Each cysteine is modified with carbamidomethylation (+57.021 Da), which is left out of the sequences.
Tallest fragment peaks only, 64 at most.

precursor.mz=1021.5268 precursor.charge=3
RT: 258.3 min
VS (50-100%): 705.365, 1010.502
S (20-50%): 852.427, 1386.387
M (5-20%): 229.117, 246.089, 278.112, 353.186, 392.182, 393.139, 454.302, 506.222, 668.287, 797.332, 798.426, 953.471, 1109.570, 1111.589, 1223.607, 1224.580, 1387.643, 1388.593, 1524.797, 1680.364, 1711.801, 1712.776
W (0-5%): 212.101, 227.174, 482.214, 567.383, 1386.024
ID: IILNLPATVEVSTPNIYADQIEWFCR
Probability: 90%
Modifications: only the fixed ones
Chemical formula: C140H216N34O41S
Explained intensity: 10%
Backbone bonds with an ion: 7 of 25
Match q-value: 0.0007
Protein match: 2-isopropylmalate synthase (leuA, Q88P28)
Position in protein: 208-233
Protein's organism: Pseudomonas putida
Labelled peaks:
b2: 227.174
b4: 454.302
y3: 482.214
b5: 567.383
y4: 668.287
y5: 797.332
y13: 1711.801

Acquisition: Sample species: Pseudomonas putida KT2440. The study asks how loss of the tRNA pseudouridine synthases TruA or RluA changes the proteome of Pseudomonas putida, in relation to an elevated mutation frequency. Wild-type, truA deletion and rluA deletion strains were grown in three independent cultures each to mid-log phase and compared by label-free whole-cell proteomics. Conditions of this sample: strain: PaW85 (KT2440 isogenic); material: whole cells; genotype: rluA deletion; medium: M9 glucose + casamino acids; time: mid-log phase. The protease here was trypsin. The instrument used was LTQ Orbitrap XL.